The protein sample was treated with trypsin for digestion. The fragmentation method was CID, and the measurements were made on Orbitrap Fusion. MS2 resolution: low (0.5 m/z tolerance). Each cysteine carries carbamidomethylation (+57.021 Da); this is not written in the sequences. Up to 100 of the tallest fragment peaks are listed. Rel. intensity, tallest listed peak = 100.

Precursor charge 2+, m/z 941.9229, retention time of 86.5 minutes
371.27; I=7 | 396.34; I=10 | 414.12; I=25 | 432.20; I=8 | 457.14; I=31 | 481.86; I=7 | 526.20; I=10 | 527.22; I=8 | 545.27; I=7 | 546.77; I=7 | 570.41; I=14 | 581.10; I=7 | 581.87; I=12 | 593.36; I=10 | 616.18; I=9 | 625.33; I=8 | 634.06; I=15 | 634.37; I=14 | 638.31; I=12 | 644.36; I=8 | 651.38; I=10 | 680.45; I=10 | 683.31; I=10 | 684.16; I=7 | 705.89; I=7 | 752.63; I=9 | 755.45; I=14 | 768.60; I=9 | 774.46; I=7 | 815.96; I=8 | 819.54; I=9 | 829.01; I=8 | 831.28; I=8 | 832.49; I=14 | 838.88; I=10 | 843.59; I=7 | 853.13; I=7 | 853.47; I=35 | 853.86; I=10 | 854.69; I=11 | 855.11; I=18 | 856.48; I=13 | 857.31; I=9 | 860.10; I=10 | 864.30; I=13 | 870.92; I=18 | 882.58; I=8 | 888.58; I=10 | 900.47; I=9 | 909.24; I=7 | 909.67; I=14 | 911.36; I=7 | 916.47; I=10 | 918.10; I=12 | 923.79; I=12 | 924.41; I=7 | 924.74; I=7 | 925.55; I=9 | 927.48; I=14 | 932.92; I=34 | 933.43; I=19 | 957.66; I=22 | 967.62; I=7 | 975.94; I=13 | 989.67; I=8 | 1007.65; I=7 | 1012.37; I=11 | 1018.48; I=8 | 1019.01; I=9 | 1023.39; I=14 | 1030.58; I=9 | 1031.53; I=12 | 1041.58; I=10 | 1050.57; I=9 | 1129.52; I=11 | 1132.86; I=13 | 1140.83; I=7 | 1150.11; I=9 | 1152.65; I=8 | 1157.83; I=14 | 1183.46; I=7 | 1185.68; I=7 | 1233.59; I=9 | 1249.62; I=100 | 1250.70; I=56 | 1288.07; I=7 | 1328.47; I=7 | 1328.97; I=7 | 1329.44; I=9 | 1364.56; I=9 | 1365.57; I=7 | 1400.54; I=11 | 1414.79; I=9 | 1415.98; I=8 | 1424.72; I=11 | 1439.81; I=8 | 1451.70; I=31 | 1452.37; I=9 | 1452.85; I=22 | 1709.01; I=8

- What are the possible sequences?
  {"SSASVSDPEGLCFEEIR": "firm, 99%"}

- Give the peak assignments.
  {"1249.62": "y10", "1250.70": "y10 iso1", "853.47": "y6", "932.92": "precursor-H2O^2+", "1451.70": "y12", "414.12": "b5-H2O", "855.11": "y15^2+", "634.06": "b7", "1023.39": "y8", "1012.37": "b11-H2O", "819.54": "y14^2+", "1364.56": "y11", "1030.58": "b11", "1152.65": "y9", "432.20": "b5", "625.33": "y10^2+", "1365.57": "y11 iso1"}

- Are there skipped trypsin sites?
  It has none.